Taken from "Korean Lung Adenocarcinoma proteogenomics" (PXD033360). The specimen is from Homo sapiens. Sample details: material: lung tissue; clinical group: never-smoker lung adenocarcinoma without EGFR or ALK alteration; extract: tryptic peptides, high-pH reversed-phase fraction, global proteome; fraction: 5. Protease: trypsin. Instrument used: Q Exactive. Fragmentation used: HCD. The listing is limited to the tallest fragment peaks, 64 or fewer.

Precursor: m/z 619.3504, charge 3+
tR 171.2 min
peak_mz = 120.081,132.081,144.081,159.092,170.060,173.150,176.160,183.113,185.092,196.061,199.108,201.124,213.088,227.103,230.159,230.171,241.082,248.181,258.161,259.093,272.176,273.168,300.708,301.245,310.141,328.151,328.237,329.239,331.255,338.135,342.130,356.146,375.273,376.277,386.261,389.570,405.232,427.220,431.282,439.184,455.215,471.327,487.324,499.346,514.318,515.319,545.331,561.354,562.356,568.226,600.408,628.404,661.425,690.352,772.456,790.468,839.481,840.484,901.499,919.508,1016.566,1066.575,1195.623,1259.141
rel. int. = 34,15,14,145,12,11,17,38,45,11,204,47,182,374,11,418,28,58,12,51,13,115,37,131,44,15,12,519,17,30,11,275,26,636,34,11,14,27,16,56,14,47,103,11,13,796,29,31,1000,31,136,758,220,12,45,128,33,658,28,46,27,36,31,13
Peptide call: [TMT6plex]-VWIPDPEEVWK[TMT6plex] (almost certain)
Elemental formula: C84[13C]8H136N16[15N]2O22
Monoisotopic mass: 1855.0286 Da
Precursor mass error: +0.4 ppm
Intensity explained: 92%
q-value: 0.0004
Neutral mass: 1855.029 Da
Ion assignments: y1 at 376.277 | y2 at 562.356 | y3 at 661.425 | y4 at 790.468 | y5 at 919.508 | y6 at 1016.566 | b1 at 329.239 | b2 at 515.319 | b3 at 628.404 | b5 at 840.484 | b7 at 1066.575 | b8 at 1195.623 | y2-17 at 545.331 | y2-17(2+) at 273.168 | y4-18 at 772.456 | y5-18 at 901.499 | a1 at 301.245 | a2 at 487.324 | a3 at 600.408 | int(PD-28) at 185.092 | int(PE-28) at 199.108 | int(PD) at 213.088 | int(PE) at 227.103 | int(EE-18) at 241.082 | int(EE) at 259.093 | int(PDP) at 310.141 | int(PEE-18) at 338.135 | int(DPE) at 342.130 | int(PEE) at 356.146 | int(PDPE) at 439.184 | int(PEEV) at 455.215 | int(PDPEE) at 568.226 | Imm-W at 159.092 | cleaved tag at 230.171